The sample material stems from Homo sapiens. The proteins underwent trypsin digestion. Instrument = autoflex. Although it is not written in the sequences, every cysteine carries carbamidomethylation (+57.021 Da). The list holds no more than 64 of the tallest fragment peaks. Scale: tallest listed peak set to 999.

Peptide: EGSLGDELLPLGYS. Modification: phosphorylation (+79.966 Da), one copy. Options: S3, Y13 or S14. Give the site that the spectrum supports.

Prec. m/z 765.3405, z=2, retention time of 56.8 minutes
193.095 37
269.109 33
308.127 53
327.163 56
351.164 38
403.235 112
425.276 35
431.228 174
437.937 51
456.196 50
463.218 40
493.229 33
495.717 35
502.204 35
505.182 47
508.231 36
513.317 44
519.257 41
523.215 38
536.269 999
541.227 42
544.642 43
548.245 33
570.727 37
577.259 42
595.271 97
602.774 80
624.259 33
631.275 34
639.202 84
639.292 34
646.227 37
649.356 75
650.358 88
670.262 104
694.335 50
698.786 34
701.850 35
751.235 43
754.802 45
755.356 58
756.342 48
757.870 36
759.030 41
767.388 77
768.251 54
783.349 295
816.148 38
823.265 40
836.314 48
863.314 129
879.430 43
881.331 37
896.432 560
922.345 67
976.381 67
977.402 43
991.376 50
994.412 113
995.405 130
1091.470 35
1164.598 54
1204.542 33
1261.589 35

So it is S3: EGS[+79.9663]LGDELLPLGYS. The modification must be on S3, not on Y13, to fit y5 at 536.269, b6 at 639.202 and b9 at 994.412. Agreement with y5 at 536.269, b6 at 639.202 and b9 at 994.412 is found for S3 but not for S14.

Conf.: 0.99
Peak labels: 536.269 -> y5, 896.432 -> b9-H3PO4, 783.349 -> b8-H3PO4, 431.228 -> int. PLGY, 863.314 -> b8-H2O, 994.412 -> b9, 670.262 -> b7-H3PO4, 639.202 -> b6, 649.356 -> y6, 768.251 -> b7, 308.127 -> y3-H2O, 756.342 -> parent-H2O²⁺, 541.227 -> b6-H3PO4, 881.331 -> b8, 1091.470 -> b10, 1261.589 -> b12, 269.109 -> y2, 1204.542 -> b11